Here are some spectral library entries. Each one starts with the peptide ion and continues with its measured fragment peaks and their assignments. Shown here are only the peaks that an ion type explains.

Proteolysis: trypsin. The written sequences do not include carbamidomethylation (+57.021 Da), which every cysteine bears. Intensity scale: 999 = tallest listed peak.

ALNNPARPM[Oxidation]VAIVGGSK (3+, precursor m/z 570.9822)
(649.865, 999) "y13++"
(157.133, 920) "a2"
(129.102, 569) "y1-H2O"
(617.865, 489) "y13-CH4SO++"
(348.187, 468) "y4"
(731.909, 416) "y15-CH4SO++"
(147.113, 407) "y1"
(185.128, 335) "b2"
(763.908, 323) "y15++"
(706.887, 259) "y14++"
(447.255, 248) "y5"
(130.086, 210) "y1-NH3"
(234.144, 186) "y2"
(674.887, 159) "y14-CH4SO++"
(299.171, 127) "b3"
(291.166, 122) "y3"
(631.376, 111) "y7"
(565.820, 103) "y11++"
(910.534, 101) "y10-CH4SO"
(601.338, 100) "y12++"
(560.337, 94) "y6"
(755.395, 86) "y15-NH3++"
(487.769, 45) "y10++"
(974.539, 44) "y10"
(325.198, 44) "int PAR"
(737.398, 43) "b7"
(640.856, 37) "y13-H2O++"
(396.188, 34) "b4-NH3"
Certainty: 99%

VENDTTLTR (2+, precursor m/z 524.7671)
(820.414, 999) "y7"
(201.123, 760) "a2"
(591.345, 453) "y5"
(229.118, 360) "b2"
(949.457, 315) "y8"
(706.372, 255) "y6"
(490.297, 224) "y4"
(175.119, 159) "y1"
(803.391, 116) "y7-NH3"
(276.167, 109) "y2"
(932.430, 108) "y8-NH3"
(389.250, 106) "y3"
(931.442, 93) "y8-H2O"
(102.055, 77) "immonium E"
(259.140, 64) "y2-NH3"
(802.402, 55) "y7-H2O"
(372.223, 50) "y3-NH3"
(230.076, 26) "int ND"
(688.361, 23) "y6-H2O"
(343.160, 18) "b3"
(573.335, 17) "y5-H2O"
(458.187, 16) "b4"
(296.175, 13) "y5++"
Certainty: 99%

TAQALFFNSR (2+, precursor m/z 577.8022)
(854.451, 999) "y7"
(670.329, 949) "y5"
(120.081, 909) "immonium F"
(783.413, 706) "y6"
(523.259, 539) "y4"
(101.071, 485) "immonium Q"
(145.097, 464) "a2"
(173.092, 391) "b2"
(175.119, 377) "y1"
(301.150, 312) "b3"
(982.509, 305) "y8"
(482.753, 249) "y8-H2O++"
(376.193, 201) "y3"
(372.187, 186) "b4"
(313.187, 152) "int QAL"
(262.151, 97) "y2"
(158.092, 64) "y1-NH3"
(359.168, 53) "y3-NH3"
(155.081, 51) "b2-H2O"
Certainty: 99%

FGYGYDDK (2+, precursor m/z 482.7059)
(120.081, 999) "immonium F"
(136.075, 488) "immonium Y"
(817.334, 330) "y7"
(597.250, 278) "y5"
(262.139, 243) "y2"
(760.312, 167) "y6"
(377.166, 156) "y3"
(177.102, 150) "a2"
(205.097, 133) "b2"
(129.102, 110) "y1-H2O"
(193.097, 104) "int GY-CO"
(221.091, 96) "int GY"
(540.229, 88) "y4"
(147.113, 88) "y1"
(130.086, 52) "y1-NH3"
(336.119, 42) "int GYD"
(278.113, 35) "int GYG"
(451.145, 30) "int GYDD"
(244.129, 27) "y2-H2O"
(394.124, 23) "int YDD"
(499.182, 22) "int YGYD"
(245.113, 16) "y2-NH3"
Certainty: 99%

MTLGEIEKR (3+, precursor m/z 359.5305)
(731.403, 999) "y6"
(104.053, 386) "immonium M"
(175.119, 375) "y1"
(366.206, 295) "y6++"
(545.340, 243) "y4"
(303.214, 240) "y2"
(422.747, 202) "y7++"
(432.256, 183) "y3"
(205.100, 123) "a2"
(674.381, 104) "y5"
(328.689, 77) "y5-H2O++"
(273.173, 60) "y4++"
(158.092, 54) "y1-NH3"
(300.156, 54) "int LGE"
(473.271, 49) "y8++"
(233.095, 48) "b2"
(714.380, 41) "y6-NH3"
(713.392, 37) "y6-H2O"
(337.695, 37) "y5++"
(102.055, 34) "immonium E"
(272.160, 32) "int TLG"
(844.488, 25) "y7"
(414.245, 16) "y3-H2O"
(286.187, 15) "y2-NH3"
Certainty: 99%